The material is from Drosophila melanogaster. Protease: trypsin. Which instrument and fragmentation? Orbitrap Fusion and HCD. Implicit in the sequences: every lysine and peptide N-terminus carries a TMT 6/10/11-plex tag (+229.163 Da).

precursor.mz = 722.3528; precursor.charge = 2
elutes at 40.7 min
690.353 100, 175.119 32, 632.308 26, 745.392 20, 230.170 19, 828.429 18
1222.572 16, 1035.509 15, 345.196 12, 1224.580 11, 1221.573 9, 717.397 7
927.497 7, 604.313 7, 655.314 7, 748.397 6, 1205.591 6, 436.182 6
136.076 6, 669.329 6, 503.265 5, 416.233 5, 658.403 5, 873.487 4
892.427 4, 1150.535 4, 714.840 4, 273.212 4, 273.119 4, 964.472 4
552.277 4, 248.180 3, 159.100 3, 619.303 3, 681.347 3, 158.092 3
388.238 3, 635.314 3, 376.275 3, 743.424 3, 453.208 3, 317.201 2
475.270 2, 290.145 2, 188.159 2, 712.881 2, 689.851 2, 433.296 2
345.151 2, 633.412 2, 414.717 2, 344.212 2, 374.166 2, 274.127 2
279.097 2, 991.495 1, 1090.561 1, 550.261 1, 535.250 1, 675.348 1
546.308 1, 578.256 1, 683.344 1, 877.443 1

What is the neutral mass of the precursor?
Subtract 1.00728 from the m/z and multiply the result by 2: 1442.691 Da.

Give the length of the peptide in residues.
Number of residues: 10.

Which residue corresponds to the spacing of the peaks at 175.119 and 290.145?
Measured gap 115.026 versus residue mass 115.027: a match to aspartate (D).

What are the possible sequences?
DASELM[Oxidation]VYDR
Confidence: 0.99

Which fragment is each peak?
175.119: y(1) | 290.145: y(2) | 453.208: y(3) | 552.277: y(4) | 550.261: y(9)++ | 345.196: b(1) | 416.233: b(2) | 503.265: b(3) | 632.308: b(4) | 745.392: b(5) | 892.427: b(6) | 991.495: b(7) | 158.092: y(1)-NH3 | 273.119: y(2)-NH3 | 436.182: y(3)-NH3 | 535.250: y(4)-NH3 | 635.314: y(5)-CH4SO | 748.397: y(6)-CH4SO | 877.443: y(7)-CH4SO | 964.472: y(8)-CH4SO | 1035.509: y(9)-CH4SO | 828.429: b(6)-CH4SO | 927.497: b(7)-CH4SO | 1090.561: b(8)-CH4SO | 1205.591: b(9)-CH4SO | 317.201: a(1) | 388.238: a(2) | 475.270: a(3) | 604.313: a(4) | 717.397: a(5) | 690.353: parent-CH4SO++ | 136.076: Y immonium | 230.170: intact tag

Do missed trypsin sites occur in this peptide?
None were missed.

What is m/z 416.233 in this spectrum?
Peak at m/z 416.233, assigned b(2): the first 2 residues (DA), charge 1+.

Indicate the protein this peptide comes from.
Phytanoyl-CoA dioxygenase domain containing 1 (Phyhd1, Q9VGY8), residues 201 to 210.

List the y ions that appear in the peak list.
y1, y2, y3, y4 and y9.